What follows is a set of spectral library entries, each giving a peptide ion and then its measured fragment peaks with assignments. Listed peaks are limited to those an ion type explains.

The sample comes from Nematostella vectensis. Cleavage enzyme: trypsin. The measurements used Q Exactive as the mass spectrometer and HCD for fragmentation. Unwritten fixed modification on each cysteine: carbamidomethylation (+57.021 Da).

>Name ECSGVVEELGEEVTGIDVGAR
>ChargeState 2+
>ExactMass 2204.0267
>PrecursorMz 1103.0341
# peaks
175.119 -> I=0.24 = y1 / 201.124 -> I=0.13 = internal VT / 228.135 -> I=0.22 = internal VGA / 229.119 -> I=0.13 = internal VE / 290.081 -> I=0.15 = b2 / 303.177 -> I=0.25 = y3
402.247 -> I=0.38 = y4 / 416.124 -> I=0.32 = b4-H2O / 434.138 -> I=0.13 = b4 / 505.212 -> I=0.19 = a5 / 515.193 -> I=0.39 = b5-H2O / 517.275 -> I=0.40 = y5
533.203 -> I=0.32 = b5 / 614.257 -> I=0.25 = b6-H2O / 632.275 -> I=0.16 = b6 / 687.381 -> I=0.30 = y7 / 788.426 -> I=0.50 = y8 / 887.496 -> I=0.24 = y9
1016.539 -> I=0.26 = y10 / 1145.583 -> I=0.22 = y11 / 1202.605 -> I=1.00 = y12 / 1315.690 -> I=0.50 = y13 / 1444.731 -> I=0.36 = y14 / 1573.777 -> I=0.56 = y15
1672.845 -> I=0.51 = y16
Confidence in the match: 99%